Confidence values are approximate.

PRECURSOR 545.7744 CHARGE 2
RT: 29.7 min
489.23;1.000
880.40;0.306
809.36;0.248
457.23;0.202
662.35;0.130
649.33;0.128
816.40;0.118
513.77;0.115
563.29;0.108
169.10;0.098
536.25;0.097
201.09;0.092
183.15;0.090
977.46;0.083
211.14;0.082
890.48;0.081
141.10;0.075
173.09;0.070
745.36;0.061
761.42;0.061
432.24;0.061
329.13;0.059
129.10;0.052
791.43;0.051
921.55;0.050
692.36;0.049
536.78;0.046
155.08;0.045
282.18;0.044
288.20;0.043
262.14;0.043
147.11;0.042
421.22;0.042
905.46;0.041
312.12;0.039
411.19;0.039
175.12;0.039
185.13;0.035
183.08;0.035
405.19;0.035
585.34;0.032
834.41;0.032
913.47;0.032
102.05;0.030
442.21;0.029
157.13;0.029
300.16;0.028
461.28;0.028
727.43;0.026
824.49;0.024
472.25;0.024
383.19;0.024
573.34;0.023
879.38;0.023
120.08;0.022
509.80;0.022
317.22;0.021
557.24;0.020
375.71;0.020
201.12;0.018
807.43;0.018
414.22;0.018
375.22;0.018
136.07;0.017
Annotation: int. PA-CO 141.10, int. PA 169.10, y1 175.12, a2 183.15, b2 211.14, b3 282.18, int. PAC[+57.0215] 329.13, y6²⁺ 405.19, a4 414.22, y3 421.22, b4 442.21, y8-CH4SO²⁺ 457.23, y4-CH4SO 472.25, y8²⁺ 489.23, p-CH4SO²⁺ 513.77, y4 536.25, int. PAC[+57.0215]LD 557.24, y5-CH4SO 585.34, y5 649.33, y6-CH4SO 745.36, y6 809.36, y7-CH4SO 816.40, y7 880.40, y8 977.46
Top hit: LPAC[+57.0215]LDM[+15.9949]VR
Est. probability: 0.99
Competing matches: n/a
Calculated mass: 1089.5311 Da; Precursor error: +2.9 ppm; Explained intensity: 65%; Bond coverage: 7 of 8; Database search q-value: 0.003; Specificity: one end was not made by the enzyme

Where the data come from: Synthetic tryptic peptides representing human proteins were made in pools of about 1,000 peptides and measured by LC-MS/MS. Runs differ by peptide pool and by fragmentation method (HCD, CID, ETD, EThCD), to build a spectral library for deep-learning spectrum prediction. Recorded for this sample: run type: standard; material: synthetic tryptic peptide pool. Instrument = Orbitrap Fusion ETD; fragmentation = HCD. Source: synthetic peptides.